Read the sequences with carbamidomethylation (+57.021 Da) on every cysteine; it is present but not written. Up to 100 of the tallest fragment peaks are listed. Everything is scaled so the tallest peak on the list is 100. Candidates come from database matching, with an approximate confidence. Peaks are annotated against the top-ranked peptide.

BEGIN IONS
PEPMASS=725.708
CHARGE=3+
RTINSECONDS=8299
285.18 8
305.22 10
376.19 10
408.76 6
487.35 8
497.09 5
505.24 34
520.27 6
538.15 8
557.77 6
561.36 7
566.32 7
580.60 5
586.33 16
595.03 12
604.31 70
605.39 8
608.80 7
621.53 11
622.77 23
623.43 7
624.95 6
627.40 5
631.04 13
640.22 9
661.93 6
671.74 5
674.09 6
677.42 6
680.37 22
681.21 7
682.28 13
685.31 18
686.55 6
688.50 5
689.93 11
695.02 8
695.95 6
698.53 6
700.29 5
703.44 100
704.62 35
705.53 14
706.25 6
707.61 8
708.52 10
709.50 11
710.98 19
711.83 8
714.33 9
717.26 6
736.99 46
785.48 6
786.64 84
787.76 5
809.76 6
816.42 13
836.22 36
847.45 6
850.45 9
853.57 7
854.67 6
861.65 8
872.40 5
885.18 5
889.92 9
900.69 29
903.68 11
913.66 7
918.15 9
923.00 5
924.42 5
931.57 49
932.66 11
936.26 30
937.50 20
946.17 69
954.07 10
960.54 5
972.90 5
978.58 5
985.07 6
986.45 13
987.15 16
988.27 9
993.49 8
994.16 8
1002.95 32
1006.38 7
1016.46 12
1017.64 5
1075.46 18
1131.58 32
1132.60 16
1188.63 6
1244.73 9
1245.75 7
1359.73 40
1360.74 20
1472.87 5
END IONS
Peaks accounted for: 285.18 -> b2, 305.22 -> y3, 376.19 -> y4, 408.76 -> y8 2+, 487.35 -> y5-H2O, 505.24 -> y5, 566.32 -> b8 2+, 580.60 -> y11 2+, 586.33 -> y6-H2O, 604.31 -> y6, 605.39 -> y6 isotope, 622.77 -> b9 2+, 631.04 -> y16 3+, 661.93 -> y12 2+, 680.37 -> b10 2+, 703.44 -> y7, 704.62 -> y7 isotope, 736.99 -> b11 2+, 786.64 -> b12 2+, 816.42 -> y8, 836.22 -> b13 2+, 853.57 -> b6, 900.69 -> b14 2+, 931.57 -> y9, 932.66 -> y9 isotope, 936.26 -> b15 2+, 946.17 -> y16 2+, 986.45 -> b16 2+, 1002.95 -> y17 2+, 1016.46 -> b7, 1017.64 -> b7 isotope, 1131.58 -> b8, 1132.60 -> b8 isotope, 1244.73 -> b9, 1245.75 -> b9 isotope, 1359.73 -> b10, 1360.74 -> b10 isotope, 1472.87 -> b11
Shortlist:
* (+43.01)-QLPWREYDIDIVVEATGK	0.85
* other	0.15
Calculated mass: 2174.1008 Da | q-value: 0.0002 | Precursor neutral mass: 2174.102 Da

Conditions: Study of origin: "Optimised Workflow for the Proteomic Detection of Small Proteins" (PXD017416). Organism(s): Bacillus subtilis subsp. subtilis str. 168. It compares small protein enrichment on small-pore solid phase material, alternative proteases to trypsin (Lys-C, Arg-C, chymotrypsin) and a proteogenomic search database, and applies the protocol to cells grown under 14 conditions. Experimental condition: strain: 168 trp+; material: cells; extract: Lys-C digest; method: LTQ Orbitrap Elite, CID. The peptides result from digestion with trypsin. Frag. method: CID. MS2 resolution: low (0.5 m/z tolerance).